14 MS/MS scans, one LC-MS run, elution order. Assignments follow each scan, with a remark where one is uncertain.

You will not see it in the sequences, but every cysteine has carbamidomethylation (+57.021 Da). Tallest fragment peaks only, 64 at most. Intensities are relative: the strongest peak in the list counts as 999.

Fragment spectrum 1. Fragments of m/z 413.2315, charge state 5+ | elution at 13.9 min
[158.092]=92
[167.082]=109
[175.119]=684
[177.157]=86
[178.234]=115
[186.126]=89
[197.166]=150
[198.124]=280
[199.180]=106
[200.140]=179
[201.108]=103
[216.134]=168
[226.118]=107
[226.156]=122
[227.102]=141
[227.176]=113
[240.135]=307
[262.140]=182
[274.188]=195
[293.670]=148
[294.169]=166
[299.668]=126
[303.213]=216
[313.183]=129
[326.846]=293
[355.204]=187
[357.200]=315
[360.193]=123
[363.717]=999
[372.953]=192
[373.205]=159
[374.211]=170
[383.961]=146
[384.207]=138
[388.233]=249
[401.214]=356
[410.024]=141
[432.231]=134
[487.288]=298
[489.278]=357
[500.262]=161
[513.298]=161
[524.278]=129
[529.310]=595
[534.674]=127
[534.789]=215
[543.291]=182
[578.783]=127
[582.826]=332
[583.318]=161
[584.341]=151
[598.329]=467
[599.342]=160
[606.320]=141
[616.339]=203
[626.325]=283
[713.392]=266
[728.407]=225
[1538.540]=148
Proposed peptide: KAKEPSEKPPEKPSKPER
Reliability: 90%
Mods: none; Observed mass: 2061.121 Da
Peak labels: y_1 (175.119), y_4 (529.310), y_5-H2O (598.329), b_9-H2O++ (489.278), y_3 (401.214), y_10++ (582.826), y_6++ (357.200), y_6 (713.392), y_5 (616.339), b_2 (200.140), y_5-H2O++ (299.668), y_3++ (201.108), y_1-NH3 (158.092)

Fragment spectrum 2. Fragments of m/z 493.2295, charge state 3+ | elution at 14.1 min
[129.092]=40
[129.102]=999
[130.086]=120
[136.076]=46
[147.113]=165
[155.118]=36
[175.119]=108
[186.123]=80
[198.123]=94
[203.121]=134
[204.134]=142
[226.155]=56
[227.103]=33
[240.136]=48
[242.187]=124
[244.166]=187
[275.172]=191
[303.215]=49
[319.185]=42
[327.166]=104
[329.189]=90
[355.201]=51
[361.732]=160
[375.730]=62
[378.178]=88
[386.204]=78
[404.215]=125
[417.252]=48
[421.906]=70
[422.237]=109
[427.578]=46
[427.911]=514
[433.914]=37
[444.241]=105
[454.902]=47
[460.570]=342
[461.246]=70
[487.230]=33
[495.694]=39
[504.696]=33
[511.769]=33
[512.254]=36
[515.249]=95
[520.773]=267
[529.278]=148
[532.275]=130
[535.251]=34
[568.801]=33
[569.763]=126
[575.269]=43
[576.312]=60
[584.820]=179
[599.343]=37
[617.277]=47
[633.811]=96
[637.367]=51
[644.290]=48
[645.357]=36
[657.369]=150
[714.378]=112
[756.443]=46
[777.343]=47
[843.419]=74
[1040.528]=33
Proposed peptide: LKS[+79.9663]KES[+79.9663]LQEAGK
Reliability: 99%
Mods: phosphorylation on S3 and phosphorylation on S6; Observed mass: 1476.667 Da
Peak labels: y_1-H2O (129.102), precursor-H3PO4+++ (460.570), y_3 (275.172), y_1 (147.113), y_2 (204.134), y_5 (532.275), y_10-H3PO4++ (569.763), y_4 (404.215), b_2 (242.187), y_1-NH3 (130.086), y_7-H3PO4 (714.378), y_11-H3PO4++ (633.811), y_5-NH3 (515.249), y_2-H2O (186.123), y_4-H2O (386.204), y_8-H3PO4 (843.419), y_6 (645.357), y_9++ (535.251), precursor-H2O+++ (487.230)

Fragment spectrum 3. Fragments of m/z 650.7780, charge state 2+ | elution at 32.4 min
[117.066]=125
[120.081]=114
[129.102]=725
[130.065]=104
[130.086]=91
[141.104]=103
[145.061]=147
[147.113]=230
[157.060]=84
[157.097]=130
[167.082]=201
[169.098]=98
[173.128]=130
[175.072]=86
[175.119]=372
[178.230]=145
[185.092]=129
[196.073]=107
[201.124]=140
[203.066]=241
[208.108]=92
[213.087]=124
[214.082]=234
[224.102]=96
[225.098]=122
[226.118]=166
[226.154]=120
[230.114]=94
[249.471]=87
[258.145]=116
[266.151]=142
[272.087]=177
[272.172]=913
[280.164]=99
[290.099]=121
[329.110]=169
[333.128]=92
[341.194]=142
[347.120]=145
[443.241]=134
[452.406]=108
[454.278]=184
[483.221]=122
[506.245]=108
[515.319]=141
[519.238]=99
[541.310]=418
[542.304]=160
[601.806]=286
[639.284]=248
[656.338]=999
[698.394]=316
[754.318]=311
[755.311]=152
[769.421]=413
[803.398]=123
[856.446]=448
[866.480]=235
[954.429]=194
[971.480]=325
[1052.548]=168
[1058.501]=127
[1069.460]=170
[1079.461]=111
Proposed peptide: GSSDSLDSLS[+79.9663]PR
Reliability: 99%
Mods: phosphorylation on S10; Observed mass: 1299.541 Da
Peak labels: y_6-H3PO4 (656.338), y_2 (272.172), y_8-H3PO4 (856.446), y_5-H3PO4 (541.310), y_7-H3PO4 (769.421), y_1 (175.119), y_9-H3PO4 (971.480), y_6 (754.318), y_5 (639.284), internal SD (203.066), b_3-H2O (214.082), y_8 (954.429), y_4-H3PO4 (454.278), internal SSD-H2O (272.087), y_9 (1069.460), b_4-H2O (329.110), b_2 (145.061), b_4 (347.120), y_3-H3PO4 (341.194), internal SL (201.124), internal SL-CO (173.128), a_2 (117.066), internal SSD (290.099), internal SS (175.072), internal SS-H2O (157.060)

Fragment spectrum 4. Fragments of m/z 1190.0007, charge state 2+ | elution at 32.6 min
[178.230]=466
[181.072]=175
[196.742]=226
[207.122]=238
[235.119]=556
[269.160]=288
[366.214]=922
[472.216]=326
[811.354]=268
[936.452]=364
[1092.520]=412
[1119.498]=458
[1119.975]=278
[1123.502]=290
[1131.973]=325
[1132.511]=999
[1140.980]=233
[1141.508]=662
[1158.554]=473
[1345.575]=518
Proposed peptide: RAEDSYTSQHTS[+79.9663]PESEGAPHL
Reliability: 40%
Competing matches: RAEDS[+79.9663]YTSQHTSPESEGAPHL, probability 10%; RAEDSYTS[+79.9663]QHTSPESEGAPHL, probability 5%
Same sequence; the site is what is uncertain.
Observed mass: 2377.987 Da
Peak labels (first sequence): y_3 (366.214), b_12-H3PO4 (1345.575), y_9 (936.452), b_4 (472.216), y_2 (269.160)

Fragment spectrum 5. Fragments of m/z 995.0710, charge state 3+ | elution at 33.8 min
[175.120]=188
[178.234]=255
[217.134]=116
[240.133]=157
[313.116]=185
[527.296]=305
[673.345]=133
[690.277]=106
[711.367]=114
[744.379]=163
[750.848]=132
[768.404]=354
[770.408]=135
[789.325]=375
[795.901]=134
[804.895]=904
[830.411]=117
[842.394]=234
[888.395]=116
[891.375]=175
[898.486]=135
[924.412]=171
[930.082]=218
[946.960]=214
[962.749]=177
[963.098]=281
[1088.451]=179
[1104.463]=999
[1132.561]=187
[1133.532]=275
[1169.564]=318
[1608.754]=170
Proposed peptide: RLDCEDVTDPSTEHS[+79.9663]S[+79.9663]PEGPSPGPTR
Reliability: 45%
Competing matches: RLDCEDVTDPS[+79.9663]TEHSS[+79.9663]PEGPSPGPTR, probability 15%; RLDCEDVTDPS[+79.9663]TEHS[+79.9663]SPEGPSPGPTR, probability 10%; RLDCEDVTDPST[+79.9663]EHSS[+79.9663]PEGPSPGPTR, probability 5%
Same sequence; the site is what is uncertain.
Observed mass: 2982.191 Da
Peak labels (first sequence): b_9 (1104.463), b_6 (789.325), y_8 (768.404), y_5 (527.296), y_1 (175.120), y_17-H3PO4++ (891.375), b_7 (888.395)

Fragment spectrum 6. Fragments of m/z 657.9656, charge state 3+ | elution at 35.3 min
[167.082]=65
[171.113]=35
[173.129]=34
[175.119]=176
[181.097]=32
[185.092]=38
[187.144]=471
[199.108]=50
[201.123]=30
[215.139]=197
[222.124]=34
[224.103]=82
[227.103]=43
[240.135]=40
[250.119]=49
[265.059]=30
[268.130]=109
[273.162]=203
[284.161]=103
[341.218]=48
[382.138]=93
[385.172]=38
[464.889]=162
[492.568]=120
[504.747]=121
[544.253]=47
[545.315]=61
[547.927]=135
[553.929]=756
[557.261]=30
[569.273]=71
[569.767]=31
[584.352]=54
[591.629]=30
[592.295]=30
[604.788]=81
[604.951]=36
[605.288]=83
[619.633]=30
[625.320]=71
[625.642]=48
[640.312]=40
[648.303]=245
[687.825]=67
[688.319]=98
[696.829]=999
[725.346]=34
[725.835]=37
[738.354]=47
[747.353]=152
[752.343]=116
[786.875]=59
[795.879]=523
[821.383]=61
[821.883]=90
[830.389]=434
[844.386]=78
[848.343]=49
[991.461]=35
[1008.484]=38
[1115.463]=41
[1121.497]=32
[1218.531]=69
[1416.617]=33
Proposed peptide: TLS[+79.9663]PTPSAEGYQDVRDR
Reliability: 99%
Mods: phosphorylation on S3; Observed mass: 1970.875 Da
Peak labels: y_12++ (696.829), y_14++ (795.879), a_2 (187.144), y_15-H3PO4++ (830.389), y_11++ (648.303), y_4++ (273.162), b_2 (215.139), y_1 (175.119), y_13++ (747.353), y_8++ (504.747), b_3-H3PO4 (284.161), y_12-NH3++ (688.319), b_3 (382.138), y_10++ 13C (605.288), y_10++ (604.788), y_9++ (569.273), y_12-H2O++ (687.825), internal PS-H2O (167.082), y_4 (545.315), y_14-H2O++ (786.875), internal PT (199.108), y_13-H2O++ (738.354), internal PSAE (385.172), y_8 (1008.484), internal PS (185.092), y_8-NH3 (991.461), internal PT-CO (171.113), internal PT-H2O (181.097), internal S[+79.9663]P (265.059)

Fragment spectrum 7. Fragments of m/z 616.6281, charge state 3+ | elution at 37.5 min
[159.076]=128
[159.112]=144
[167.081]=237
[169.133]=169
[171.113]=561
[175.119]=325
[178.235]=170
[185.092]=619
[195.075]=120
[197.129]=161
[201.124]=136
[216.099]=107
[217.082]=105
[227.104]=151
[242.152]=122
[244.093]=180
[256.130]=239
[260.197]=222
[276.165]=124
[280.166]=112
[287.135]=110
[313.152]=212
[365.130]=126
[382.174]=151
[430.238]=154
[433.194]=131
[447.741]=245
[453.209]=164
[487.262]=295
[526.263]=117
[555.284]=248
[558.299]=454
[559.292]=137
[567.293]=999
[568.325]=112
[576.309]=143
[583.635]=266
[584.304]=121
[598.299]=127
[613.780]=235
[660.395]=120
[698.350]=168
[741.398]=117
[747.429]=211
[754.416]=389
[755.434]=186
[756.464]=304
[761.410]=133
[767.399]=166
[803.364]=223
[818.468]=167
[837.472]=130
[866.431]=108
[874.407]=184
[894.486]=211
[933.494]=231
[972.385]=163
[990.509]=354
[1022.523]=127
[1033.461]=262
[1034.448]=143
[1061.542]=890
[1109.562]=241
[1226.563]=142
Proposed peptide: [+42.0106]-AAAGSAAVSGAGT[+79.9663]PVAGPTGR
Reliability: 98%
Mods: acetylation on the N-terminus and phosphorylation on T13; Observed mass: 1846.862 Da
Peak labels: b_2 (185.092), y_6 (558.299), y_8 (754.416), y_1 (175.119), y_5 (487.262), y_13-H3PO4++ (555.284), y_10-H3PO4++ (447.741), y_13-H3PO4 (1109.562), b_3 (256.130), b_2-H2O (167.081), b_4 (313.152), y_10-H3PO4 (894.486), b_6-H2O (453.209), y_4 (430.238), b_5-H2O (382.174), internal AAV (242.152), internal AAGS (287.135), internal AGS (216.099)

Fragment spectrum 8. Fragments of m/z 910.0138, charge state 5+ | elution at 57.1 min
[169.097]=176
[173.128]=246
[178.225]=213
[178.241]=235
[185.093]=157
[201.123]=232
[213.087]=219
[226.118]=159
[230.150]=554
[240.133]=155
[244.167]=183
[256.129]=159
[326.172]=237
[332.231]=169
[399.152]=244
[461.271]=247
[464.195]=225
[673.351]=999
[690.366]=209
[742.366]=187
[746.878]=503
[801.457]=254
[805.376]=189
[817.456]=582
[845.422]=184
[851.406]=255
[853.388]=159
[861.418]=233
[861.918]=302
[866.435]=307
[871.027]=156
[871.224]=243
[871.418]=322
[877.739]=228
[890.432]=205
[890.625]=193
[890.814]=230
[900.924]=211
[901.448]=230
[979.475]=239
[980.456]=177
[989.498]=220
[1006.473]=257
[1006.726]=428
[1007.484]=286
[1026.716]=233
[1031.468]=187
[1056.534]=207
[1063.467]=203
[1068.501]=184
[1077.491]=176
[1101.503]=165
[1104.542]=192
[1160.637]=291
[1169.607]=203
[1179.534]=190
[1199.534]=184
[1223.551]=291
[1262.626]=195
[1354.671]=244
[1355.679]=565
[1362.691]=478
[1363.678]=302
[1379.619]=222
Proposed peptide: VTKPDLVHQEAVDKEES[+79.9663]YES[+79.9663]SGEHESLTMESLKPDEGKK
Reliability: 10%
Competing matches: VTKPDLVHQEAVDKEES[+79.9663]YESS[+79.9663]GEHESLTMESLKPDEGKK, probability 10%; VTKPDLVHQEAVDKEES[+79.9663]YESSGEHES[+79.9663]LTMESLKPDEGKK, probability 5%; VTKPDLVHQEAVDKEESYES[+79.9663]S[+79.9663]GEHESLTMESLKPDEGKK, probability 5%
Same sequence; the site is what is uncertain.
Observed mass: 4545.033 Da
Peak labels (first sequence): y_6 (673.351), y_12 (1362.691), y_7 (801.457), y_4 (461.271), a_2 (173.128), internal PDEG (399.152), y_17++ (979.475), internal PDL (326.172), b_2 (201.123), b_16-NH3++ (901.448), precursor-H3PO4^5 (890.432), precursor-H3PO4^5 13C (890.625), y_21++ (1199.534), y_3 (332.231)

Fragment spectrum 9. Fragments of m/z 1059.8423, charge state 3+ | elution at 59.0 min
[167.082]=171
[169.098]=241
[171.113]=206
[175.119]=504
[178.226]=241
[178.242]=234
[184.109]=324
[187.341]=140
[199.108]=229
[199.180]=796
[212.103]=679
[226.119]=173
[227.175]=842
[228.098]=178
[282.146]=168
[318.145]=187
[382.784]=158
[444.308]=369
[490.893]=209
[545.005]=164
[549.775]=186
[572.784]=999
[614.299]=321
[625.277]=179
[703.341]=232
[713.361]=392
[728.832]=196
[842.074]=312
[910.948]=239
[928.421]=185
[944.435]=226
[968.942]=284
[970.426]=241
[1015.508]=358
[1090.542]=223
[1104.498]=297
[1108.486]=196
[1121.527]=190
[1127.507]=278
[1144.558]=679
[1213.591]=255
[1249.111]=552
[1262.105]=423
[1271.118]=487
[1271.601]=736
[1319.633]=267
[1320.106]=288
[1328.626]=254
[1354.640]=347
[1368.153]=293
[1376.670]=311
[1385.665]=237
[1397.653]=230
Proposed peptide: LLTPNPGYGTQVGTSPAPTT[+79.9663]PTEEEDLRR
Reliability: 75%
Competing matches: LLTPNPGYGTQVGTSPAPT[+79.9663]TPTEEEDLRR, probability 5%
Same sequence; the site is what is uncertain.
Observed mass: 3176.505 Da
Peak labels (first sequence): y_9++ (572.784), b_2 (227.175), a_2 (199.180), y_23++ (1271.601), internal PN (212.103), y_9 (1144.558), y_1 (175.119), y_24-H3PO4++ (1271.118), y_12-H3PO4++ (713.361), y_3 (444.308), internal PN-CO (184.109), y_10-H3PO4++ (614.299), y_26-H3PO4++ (1376.670), y_24++ (1320.106), y_17++ (968.942), y_11-H3PO4 (1328.626), internal PA (169.098), internal TP (199.108), internal TP-CO (171.113), internal PGY (318.145)

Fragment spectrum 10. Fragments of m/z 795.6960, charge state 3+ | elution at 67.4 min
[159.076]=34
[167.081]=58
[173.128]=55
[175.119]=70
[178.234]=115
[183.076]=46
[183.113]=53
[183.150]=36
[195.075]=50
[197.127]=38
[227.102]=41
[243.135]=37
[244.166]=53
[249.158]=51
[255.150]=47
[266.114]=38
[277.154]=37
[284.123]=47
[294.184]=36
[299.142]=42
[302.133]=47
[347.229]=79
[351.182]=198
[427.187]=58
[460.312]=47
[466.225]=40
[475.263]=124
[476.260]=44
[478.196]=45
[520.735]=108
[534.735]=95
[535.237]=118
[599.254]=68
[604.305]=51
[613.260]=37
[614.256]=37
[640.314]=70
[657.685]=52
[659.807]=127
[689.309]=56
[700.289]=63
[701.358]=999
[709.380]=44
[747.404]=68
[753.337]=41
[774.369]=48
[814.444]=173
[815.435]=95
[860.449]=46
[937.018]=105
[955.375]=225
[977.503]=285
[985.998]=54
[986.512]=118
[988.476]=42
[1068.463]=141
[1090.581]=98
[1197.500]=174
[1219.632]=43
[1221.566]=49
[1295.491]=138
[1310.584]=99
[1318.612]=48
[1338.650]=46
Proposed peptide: HSSATESADS[+79.9663]IEIYIPEAQTR
Reliability: 90%
Competing matches: HSSATES[+79.9663]ADSIEIYIPEAQTR, probability 10%
Same sequence; the site is what is uncertain.
Mods: phosphorylation on S10; Observed mass: 2384.066 Da
Peak labels (first sequence): y_6 (701.358), y_8 (977.503), b_10-H3PO4 (955.375), y_6++ (351.182), b_12-H3PO4 (1197.500), y_7 (814.444), b_11-H3PO4 (1068.463), b_12 (1295.491), y_4 (475.263), b_11-H3PO4++ 13C (535.237), b_13-H3PO4 (1310.584), y_9 (1090.581), b_11-H3PO4++ (534.735), y_1 (175.119), b_12-H3PO4++ (599.254), b_7 (700.289), internal IY-CO (249.158), y_5 (604.305), internal ATE (302.133), internal ATE-H2O (284.123), b_10-H3PO4++ (478.196), y_10 (1219.632), y_18-H3PO4++ (988.476), internal PE (227.102), internal IY (277.154), b_6 (613.260), internal IE (243.135), internal SA (159.076)

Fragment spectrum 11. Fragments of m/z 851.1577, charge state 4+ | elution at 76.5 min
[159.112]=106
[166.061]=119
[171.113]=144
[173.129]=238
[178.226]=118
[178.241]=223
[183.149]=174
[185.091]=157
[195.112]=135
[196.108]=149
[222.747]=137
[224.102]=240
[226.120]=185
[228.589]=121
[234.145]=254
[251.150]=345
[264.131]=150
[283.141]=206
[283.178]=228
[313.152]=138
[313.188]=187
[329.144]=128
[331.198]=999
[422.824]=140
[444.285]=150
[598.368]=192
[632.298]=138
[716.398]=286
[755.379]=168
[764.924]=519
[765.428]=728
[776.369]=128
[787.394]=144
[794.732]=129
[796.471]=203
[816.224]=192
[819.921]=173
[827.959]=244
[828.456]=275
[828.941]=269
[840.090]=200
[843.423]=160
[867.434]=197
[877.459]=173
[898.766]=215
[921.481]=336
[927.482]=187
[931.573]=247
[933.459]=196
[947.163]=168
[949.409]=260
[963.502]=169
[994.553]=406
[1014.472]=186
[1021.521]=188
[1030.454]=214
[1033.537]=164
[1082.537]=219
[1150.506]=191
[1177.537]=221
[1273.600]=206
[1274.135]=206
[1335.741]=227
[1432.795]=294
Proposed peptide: SPGAFDMSGVGGSLAESVGS[+79.9663]PPPAATPTPTPPTRK
Reliability: 70%
Competing matches: SPGAFDMSGVGGSLAES[+79.9663]VGSPPPAATPTPTPPTRK, probability 10%; SPGAFDMSGVGGS[+79.9663]LAESVGSPPPAATPTPTPPTRK, probability 5%
Same sequence; the site is what is uncertain.
Observed mass: 3400.602 Da
Peak labels (first sequence): y_15++ 13C (765.428), y_15++ (764.924), y_9 (994.553), y_14++ (716.398), y_17-H3PO4++ 13C (828.456), b_10 (949.409), y_17-H3PO4++ (827.959), b_3-H2O (224.102), y_7 (796.471), y_5 (598.368), b_13 (1150.506), b_2 (185.091), b_4 (313.152)

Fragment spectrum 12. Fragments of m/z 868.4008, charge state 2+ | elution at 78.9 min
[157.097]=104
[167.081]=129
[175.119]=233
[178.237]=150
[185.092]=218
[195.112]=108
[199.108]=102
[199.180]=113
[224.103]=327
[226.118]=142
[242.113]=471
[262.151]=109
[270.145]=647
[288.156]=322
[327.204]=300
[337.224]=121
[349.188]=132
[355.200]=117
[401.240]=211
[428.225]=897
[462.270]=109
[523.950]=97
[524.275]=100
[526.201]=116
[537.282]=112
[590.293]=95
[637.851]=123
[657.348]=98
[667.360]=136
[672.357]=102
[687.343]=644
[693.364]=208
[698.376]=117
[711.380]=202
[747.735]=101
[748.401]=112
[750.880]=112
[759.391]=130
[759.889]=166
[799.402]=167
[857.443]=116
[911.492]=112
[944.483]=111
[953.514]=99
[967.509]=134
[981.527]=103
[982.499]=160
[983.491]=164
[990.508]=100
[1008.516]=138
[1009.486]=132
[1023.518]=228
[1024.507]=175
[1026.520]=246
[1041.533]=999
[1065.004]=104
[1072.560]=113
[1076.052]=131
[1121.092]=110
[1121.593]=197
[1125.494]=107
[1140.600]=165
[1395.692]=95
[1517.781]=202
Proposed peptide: SSLLLDT[+79.9663]VTSIPS[+79.9663]SR
Reliability: 60%
Competing matches: SSLLLDTVT[+79.9663]SIPS[+79.9663]SR, probability 10%; SSLLLDTVTS[+79.9663]IPS[+79.9663]SR, probability 5%; SSLLLDT[+79.9663]VTSIPSS[+79.9663]R, probability 5%
Same sequence; the site is what is uncertain.
Observed mass: 1734.787 Da
Peak labels (first sequence): y_4-H3PO4 (428.225), b_3-H2O (270.145), b_3 (288.156), y_1 (175.119), b_4 (401.240), y_4 (526.201), y_2 (262.151)

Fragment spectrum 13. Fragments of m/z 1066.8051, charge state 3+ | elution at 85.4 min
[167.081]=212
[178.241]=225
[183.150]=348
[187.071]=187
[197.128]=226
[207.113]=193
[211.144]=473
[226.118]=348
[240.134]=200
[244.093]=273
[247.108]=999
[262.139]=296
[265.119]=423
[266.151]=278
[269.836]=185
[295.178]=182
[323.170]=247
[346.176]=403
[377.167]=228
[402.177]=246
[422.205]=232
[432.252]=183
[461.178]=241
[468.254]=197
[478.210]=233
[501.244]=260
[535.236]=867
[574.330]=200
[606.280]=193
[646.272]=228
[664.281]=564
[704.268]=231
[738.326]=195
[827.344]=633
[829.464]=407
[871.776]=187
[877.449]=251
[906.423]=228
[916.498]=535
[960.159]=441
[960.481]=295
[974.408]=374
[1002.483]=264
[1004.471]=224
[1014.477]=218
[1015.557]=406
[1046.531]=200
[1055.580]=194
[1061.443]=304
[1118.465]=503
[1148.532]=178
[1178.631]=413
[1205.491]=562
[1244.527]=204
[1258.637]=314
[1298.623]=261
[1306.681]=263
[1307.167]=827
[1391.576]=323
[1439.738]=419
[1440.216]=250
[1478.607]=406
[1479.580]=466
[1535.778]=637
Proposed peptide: YTVPLPS[+79.9663]PVQDSENLSGESGSFYEGTDDK
Reliability: 75%
Competing matches: YTVPLPSPVQDS[+79.9663]ENLSGESGSFYEGTDDK, probability 10%
Same sequence; the site is what is uncertain.
Observed mass: 3197.393 Da
Peak labels (first sequence): b_2-H2O (247.108), y_5 (535.236), y_7 (827.344), y_6 (664.281), y_11 (1205.491), y_10 (1118.465), b_2 (265.119), y_14 (1478.607), b_3-H2O (346.176), y_8 (974.408), y_13 (1391.576), y_9 (1061.443), y_2 (262.139), internal PS[+79.9663]PV (461.178), y_4 (478.210), internal PS[+79.9663]PVQD (704.268), y_3 (377.167), y_6-H2O (646.272), b_5 (574.330)

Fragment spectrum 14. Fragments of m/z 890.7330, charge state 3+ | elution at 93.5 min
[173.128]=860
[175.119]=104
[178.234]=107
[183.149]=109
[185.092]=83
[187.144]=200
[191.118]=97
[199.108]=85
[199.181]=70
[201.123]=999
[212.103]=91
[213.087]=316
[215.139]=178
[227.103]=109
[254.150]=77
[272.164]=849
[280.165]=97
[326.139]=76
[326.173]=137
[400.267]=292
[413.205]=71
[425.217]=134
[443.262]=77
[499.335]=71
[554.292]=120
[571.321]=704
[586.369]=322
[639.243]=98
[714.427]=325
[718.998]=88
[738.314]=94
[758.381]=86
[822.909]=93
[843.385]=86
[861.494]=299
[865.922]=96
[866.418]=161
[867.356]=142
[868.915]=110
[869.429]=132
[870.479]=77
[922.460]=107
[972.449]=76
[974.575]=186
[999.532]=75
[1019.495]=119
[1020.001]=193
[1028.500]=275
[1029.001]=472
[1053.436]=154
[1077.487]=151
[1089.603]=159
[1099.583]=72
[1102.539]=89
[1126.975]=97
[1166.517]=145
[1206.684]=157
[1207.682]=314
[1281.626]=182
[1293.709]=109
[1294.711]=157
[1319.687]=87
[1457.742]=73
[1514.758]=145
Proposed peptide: SLAFPDLS[+79.9663]EGSS[+79.9663]TEDLFQSVKPR
Reliability: 35%
Competing matches: SLAFPDLS[+79.9663]EGS[+79.9663]STEDLFQSVKPR, probability 30%; SLAFPDLSEGS[+79.9663]S[+79.9663]TEDLFQSVKPR, probability 25%
Same sequence; the site is what is uncertain.
Observed mass: 2669.177 Da
Peak labels (first sequence): b_2 (201.123), a_2 (173.128), b_3 (272.164), y_6 (714.427), y_5 (586.369), internal PD (213.087), y_7 (861.494), y_3 (400.267), y_8 (974.575), y_9 (1089.603), y_19-H3PO4++ (1077.487), internal PDL (326.173), y_1 (175.119), y_11 (1319.687), internal PD-CO (185.092), internal QSVK (443.262), b_3-H2O (254.150), y_4 (499.335)

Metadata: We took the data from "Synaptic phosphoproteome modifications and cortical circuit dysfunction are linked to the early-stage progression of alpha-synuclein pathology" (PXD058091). The specimen is from Mus musculus. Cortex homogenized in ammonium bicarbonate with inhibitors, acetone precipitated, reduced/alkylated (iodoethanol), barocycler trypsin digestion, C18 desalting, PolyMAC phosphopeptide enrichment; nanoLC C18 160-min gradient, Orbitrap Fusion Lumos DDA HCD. The sample: strain: C57; material: sensorimotor cortex homogenate; treatment: monomeric alpha-synuclein (control); time: 3 months post-injection; extract: phosphopeptide enrichment (PolyMAC). Proteolysis: trypsin. Note that the data were acquired on Orbitrap Fusion Lumos with HCD fragmentation.